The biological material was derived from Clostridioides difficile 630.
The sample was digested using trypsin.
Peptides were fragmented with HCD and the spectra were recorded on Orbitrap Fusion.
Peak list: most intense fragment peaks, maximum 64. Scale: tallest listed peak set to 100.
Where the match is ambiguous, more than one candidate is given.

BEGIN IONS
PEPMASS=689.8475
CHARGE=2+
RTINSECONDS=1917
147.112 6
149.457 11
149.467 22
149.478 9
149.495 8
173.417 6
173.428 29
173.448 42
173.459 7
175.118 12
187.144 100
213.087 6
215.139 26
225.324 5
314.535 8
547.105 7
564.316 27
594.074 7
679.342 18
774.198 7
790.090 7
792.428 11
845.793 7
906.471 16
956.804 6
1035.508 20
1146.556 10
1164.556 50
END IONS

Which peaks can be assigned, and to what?
187.144 a2 | 1164.556 y9 | 564.316 y4 | 215.139 b2 | 1035.508 y8 | 679.342 y5 | 906.471 y7 | 175.118 y1 | 792.428 y6 | 1146.556 y9-H2O

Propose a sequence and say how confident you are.
TIEENLDLFER 0.99